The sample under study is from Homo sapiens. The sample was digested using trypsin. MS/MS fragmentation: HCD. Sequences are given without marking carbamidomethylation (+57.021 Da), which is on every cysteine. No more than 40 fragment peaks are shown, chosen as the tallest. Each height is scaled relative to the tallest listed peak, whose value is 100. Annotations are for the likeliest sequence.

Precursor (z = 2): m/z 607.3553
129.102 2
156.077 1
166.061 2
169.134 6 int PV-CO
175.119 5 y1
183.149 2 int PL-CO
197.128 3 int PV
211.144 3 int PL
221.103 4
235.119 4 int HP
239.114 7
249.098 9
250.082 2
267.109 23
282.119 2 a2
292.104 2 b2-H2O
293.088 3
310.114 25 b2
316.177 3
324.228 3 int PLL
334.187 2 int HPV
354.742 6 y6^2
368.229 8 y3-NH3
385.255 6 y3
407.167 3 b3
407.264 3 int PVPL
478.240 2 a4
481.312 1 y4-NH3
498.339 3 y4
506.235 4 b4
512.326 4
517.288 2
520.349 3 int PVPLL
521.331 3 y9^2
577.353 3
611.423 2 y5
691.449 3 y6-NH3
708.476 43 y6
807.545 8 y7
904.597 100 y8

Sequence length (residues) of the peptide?
Number of residues: 10.

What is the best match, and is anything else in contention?
[Carbamyl]-EHPVPLLPIR
Confidence: 99%

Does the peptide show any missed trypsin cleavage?
None.

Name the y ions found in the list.
y1, y3, y4, y5, y6, y7, y8 and y9.